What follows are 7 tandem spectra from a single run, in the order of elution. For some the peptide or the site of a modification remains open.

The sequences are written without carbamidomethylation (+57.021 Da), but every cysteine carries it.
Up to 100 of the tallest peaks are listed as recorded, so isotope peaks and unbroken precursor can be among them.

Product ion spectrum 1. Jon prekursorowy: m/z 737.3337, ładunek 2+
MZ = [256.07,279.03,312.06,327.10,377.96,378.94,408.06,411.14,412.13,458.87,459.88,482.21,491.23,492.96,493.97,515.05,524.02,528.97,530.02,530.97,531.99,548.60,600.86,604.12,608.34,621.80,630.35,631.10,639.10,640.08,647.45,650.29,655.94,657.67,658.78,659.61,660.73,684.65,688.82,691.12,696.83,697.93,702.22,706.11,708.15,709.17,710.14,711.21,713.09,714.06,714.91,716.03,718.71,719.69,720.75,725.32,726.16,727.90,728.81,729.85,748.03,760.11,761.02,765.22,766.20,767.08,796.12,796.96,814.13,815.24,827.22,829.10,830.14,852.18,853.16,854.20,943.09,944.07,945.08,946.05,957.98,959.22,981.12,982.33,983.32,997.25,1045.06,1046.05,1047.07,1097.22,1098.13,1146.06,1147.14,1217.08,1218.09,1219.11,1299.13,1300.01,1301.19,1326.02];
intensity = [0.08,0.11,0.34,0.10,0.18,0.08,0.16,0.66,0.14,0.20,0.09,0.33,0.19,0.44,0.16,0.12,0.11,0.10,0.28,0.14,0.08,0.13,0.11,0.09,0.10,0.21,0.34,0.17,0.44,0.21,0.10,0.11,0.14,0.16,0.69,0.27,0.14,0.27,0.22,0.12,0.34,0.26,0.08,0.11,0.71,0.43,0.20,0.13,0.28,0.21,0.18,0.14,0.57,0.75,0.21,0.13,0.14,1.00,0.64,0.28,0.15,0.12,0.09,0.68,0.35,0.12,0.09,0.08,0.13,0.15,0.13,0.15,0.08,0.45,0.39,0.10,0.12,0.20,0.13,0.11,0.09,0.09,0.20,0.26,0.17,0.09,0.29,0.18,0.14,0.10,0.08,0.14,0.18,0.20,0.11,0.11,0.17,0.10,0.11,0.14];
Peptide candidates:
#1 [Formyl]-GEYDESGPSIVHR (85%)
#2 anything else (15%)
Modifications: formylation on the N-terminus | Neutral mass: 1472.653 Da
Ion assignments:
ion	m/z
y2	312.06
y3	411.14
y4	524.02
y6	708.15
y7	765.22
y8	852.18
y9++	491.23
y11++	630.35
b3	377.96
b4	492.96
b5-H2O	604.12
b7-H2O	748.03
p-H2O++	727.90
y3 M+1	412.13
b4 M+1	493.97

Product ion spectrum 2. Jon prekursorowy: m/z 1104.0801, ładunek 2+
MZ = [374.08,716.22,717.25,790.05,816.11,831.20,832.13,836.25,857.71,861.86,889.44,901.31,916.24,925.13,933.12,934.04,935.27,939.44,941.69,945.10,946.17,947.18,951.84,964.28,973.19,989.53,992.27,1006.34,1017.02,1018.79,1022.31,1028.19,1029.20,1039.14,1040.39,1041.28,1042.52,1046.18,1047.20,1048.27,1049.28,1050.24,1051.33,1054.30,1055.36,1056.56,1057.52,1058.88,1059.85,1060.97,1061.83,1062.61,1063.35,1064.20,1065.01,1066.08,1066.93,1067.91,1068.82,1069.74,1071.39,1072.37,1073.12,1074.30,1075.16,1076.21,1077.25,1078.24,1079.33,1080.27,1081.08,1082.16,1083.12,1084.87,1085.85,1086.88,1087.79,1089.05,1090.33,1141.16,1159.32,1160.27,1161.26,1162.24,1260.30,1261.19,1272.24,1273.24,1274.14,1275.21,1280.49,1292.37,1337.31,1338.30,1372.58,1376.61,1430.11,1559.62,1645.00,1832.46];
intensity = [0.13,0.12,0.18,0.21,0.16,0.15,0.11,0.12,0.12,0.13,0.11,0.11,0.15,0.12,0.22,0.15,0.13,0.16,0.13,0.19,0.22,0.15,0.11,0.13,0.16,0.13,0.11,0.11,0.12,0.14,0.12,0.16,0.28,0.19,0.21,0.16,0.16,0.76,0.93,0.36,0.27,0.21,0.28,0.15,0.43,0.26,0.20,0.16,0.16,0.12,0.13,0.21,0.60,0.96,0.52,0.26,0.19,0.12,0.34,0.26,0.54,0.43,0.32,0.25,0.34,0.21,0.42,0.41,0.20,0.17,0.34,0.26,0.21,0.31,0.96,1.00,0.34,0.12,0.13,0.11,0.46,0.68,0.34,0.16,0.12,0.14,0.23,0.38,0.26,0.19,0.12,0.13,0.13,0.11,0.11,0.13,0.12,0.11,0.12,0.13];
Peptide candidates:
#1 M[Oxidation]IQTASGEVIITNDGATILNK with an M+2 precursor (65%)
#2 anything else (35%)
Neutral mass: 2206.146 Da (M+2 peak)
Ion assignments:
ion	m/z
y3	374.08
y7	716.22
y8	831.20
y9	945.10
b9	933.12
b12	1260.30
b8-H2O	816.11
b9-NH3	916.24
b10-H2O or y10-H2O	1028.19
y10 or b10	1046.18
y11 or b11	1159.32
y8 M+1	832.13
b9 M+1	934.04

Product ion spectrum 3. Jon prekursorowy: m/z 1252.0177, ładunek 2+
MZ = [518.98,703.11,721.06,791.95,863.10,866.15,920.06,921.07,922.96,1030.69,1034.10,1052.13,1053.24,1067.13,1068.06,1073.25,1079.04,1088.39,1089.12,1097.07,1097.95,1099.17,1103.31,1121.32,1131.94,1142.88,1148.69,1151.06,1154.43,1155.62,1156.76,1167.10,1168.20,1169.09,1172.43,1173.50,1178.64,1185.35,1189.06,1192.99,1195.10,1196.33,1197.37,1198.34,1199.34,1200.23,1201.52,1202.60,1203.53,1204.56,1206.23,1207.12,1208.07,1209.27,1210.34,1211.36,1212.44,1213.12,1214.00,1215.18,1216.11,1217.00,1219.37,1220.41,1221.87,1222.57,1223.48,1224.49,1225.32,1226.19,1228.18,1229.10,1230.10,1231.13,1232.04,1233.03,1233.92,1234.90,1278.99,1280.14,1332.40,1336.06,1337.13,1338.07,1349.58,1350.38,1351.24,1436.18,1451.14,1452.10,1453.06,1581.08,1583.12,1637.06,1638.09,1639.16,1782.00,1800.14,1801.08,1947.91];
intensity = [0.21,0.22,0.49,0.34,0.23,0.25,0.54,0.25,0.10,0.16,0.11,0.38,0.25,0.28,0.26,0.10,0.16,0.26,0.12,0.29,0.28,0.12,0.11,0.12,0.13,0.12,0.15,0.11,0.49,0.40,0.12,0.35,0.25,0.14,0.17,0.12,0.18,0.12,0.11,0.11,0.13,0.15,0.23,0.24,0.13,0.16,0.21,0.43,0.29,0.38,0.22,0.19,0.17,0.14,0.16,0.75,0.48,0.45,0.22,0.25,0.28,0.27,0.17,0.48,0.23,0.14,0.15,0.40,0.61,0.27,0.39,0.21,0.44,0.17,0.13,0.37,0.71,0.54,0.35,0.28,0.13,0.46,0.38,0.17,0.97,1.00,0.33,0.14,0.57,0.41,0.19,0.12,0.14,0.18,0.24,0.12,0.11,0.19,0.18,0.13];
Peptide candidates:
#1 DLVDIM[Oxidation]YGEN[Deamidated]GPDFGAASDGDGDR (85%)
#2 anything else (15%)
Modifications: oxidation on M6 and deamidation on N10 | Neutral mass: 2502.021 Da
Ion assignments:
ion	m/z
y5	518.98
y7	721.06
y8	791.95
y9	863.10
y10	920.06
y11	1067.13
y14	1336.06
y15	1451.14
y20++	1030.69
y21++	1088.39
b6	703.11
b7	866.15
b8	922.96
b9	1052.13
b10	1167.10
b13	1436.18
b9-H2O	1034.10
b11-H2O	1206.23
a11	1196.33
y10 M+1	921.07
b9 M+1	1053.24
b10 M+1	1168.20
y14 M+1	1337.13
y15 M+1	1452.10

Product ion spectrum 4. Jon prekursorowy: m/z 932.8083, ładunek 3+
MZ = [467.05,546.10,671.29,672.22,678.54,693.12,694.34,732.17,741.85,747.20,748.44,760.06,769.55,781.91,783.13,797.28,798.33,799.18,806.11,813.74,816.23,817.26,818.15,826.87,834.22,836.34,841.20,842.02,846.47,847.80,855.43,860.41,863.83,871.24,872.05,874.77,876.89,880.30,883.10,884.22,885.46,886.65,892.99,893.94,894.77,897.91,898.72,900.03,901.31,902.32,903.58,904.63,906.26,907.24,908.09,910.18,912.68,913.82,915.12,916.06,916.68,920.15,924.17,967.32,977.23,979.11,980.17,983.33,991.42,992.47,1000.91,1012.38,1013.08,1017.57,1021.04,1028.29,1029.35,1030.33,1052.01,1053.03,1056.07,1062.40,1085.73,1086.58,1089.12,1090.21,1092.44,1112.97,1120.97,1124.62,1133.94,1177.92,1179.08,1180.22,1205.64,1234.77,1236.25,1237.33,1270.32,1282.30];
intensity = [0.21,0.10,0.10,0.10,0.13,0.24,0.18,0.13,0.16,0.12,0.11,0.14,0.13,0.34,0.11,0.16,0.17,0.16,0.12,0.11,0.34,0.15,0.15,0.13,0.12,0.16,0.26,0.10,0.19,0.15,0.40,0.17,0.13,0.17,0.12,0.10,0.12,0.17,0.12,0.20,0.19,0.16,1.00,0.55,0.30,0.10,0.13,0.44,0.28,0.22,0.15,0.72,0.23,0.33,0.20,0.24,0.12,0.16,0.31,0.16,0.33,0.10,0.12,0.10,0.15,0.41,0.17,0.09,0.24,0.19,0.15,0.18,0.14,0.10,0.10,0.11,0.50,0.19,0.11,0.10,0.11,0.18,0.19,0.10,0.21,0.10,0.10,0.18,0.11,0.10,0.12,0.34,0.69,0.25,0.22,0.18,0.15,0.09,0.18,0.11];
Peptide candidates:
#1 WAAINAIGQLSTDLGPDLQTQYHQR (65%)
#2 anything else (35%)
Neutral mass: 2795.403 Da
Ion assignments:
ion	m/z
y18++	1029.35
y19++	1085.73
y21++	1177.92
y22++	1234.77
y23++	1270.32
b8	797.28
b22++	1179.08

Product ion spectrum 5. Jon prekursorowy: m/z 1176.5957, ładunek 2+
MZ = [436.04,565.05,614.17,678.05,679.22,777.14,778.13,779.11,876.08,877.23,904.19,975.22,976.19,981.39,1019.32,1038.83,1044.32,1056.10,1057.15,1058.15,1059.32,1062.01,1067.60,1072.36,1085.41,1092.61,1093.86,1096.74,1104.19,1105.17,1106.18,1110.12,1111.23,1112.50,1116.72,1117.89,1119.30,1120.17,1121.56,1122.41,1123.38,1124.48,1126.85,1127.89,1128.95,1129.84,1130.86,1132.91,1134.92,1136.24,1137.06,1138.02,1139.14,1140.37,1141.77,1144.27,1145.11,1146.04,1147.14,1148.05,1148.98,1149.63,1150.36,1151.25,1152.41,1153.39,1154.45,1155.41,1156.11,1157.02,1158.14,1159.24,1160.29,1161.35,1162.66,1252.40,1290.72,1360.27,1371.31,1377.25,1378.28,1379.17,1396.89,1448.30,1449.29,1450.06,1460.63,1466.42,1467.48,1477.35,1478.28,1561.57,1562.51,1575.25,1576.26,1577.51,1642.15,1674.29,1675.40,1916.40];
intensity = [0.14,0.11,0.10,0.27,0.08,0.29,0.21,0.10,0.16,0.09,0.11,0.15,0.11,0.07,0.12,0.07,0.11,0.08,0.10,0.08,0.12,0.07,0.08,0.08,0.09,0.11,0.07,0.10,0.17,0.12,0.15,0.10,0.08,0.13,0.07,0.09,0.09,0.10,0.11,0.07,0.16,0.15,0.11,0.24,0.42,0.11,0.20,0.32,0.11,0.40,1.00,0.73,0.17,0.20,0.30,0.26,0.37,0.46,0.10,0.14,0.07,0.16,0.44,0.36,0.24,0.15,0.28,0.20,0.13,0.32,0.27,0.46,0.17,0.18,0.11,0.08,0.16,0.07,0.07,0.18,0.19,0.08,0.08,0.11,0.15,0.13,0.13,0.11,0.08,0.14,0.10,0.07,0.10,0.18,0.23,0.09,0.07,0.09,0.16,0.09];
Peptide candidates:
#1 VSQELAYLASDADLVVLEGM[Oxidation]GR (98%)
Modifications: oxidation on M20 | Neutral mass: 2351.177 Da
Ion assignments:
ion	m/z
y4	436.04
y5	565.05
y6	678.05
y7	777.14
y8	876.08
y10	1104.19
y15	1561.57
y19++	1019.32
y21++	1126.85
b8	904.19
b9	975.22
y13-NH3	1360.27
b10-H2O	1044.32
b11-H2O	1159.24
y6 M+1	679.22
y8 M+1	877.23
b9 M+1	976.19
y10 M+1	1105.17
b11-H2O M+1	1160.29

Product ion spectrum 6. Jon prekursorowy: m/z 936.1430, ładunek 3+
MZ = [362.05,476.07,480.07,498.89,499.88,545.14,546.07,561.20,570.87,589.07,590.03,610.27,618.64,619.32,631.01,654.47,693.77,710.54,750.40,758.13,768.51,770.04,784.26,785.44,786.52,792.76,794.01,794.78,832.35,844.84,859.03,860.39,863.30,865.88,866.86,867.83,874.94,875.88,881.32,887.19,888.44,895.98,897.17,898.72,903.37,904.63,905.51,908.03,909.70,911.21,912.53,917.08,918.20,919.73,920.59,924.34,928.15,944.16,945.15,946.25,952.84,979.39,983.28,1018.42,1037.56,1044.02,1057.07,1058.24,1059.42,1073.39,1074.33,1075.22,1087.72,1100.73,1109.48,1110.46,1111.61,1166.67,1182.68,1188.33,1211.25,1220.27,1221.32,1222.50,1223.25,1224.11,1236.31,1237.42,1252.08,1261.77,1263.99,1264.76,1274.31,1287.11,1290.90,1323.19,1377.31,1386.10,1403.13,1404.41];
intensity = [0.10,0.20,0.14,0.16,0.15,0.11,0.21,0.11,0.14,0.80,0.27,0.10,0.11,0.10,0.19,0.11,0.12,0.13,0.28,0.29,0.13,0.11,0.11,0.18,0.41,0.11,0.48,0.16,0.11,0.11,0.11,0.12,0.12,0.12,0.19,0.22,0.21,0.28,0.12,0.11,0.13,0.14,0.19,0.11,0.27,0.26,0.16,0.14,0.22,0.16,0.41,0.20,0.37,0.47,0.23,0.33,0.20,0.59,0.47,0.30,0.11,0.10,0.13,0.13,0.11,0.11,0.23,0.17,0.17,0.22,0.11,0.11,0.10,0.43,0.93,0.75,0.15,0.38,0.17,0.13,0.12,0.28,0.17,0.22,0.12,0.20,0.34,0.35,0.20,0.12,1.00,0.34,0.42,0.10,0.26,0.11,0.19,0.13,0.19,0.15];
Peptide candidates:
#1 AFADALPSWDNVVIAYEPVW[Oxidation]AIGTGK (55%)
#2 AFADALPSWDNVVIAYEP[Oxidation]VWAIGTGK (10%)
#3 AFADAIPSWDNVVIAYEP[Oxidation]VWAIGTGK (10%)
#4 anything else (25%)
Neutral mass: 2805.407 Da
Ion assignments for the leading candidate:
ion	m/z
y4	362.05
y6	546.07
y9	944.16
y10	1073.39
y11	1236.31
y13++	710.54
y16++	866.86
y17++	924.34
y20++	1109.48
b5	476.07
b6	589.07
b11	1188.33
b13++	693.77
b14++	750.40
b21++	1166.67
b6 M+1	590.03

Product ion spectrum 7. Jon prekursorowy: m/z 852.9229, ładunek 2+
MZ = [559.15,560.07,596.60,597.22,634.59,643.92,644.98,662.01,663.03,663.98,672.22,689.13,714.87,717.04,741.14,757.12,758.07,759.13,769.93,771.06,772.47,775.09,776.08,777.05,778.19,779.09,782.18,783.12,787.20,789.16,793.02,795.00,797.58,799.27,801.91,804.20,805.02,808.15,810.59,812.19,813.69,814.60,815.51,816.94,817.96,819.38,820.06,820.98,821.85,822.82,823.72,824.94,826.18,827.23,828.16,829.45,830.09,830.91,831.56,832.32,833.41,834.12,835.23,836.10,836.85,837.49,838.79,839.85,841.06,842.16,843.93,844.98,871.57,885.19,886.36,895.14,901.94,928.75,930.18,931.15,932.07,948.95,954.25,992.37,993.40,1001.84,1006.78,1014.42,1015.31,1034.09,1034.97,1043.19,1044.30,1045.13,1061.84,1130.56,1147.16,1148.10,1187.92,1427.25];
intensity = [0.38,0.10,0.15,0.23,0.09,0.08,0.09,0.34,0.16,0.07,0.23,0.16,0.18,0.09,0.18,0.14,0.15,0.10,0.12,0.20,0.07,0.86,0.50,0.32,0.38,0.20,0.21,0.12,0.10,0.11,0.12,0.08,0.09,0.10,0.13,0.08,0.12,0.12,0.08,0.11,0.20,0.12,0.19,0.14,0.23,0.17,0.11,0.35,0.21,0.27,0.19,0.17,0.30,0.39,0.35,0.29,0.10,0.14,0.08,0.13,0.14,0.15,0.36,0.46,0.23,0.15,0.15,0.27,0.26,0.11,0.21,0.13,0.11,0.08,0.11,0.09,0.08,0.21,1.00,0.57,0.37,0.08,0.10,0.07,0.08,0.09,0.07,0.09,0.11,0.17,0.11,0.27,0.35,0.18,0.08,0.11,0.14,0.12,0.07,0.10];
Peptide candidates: none found
Neutral mass: 1703.831 Da

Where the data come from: Digest: trypsin. Fragmentation was done with CID. Fragment m/z values are accurate only to about 0.5.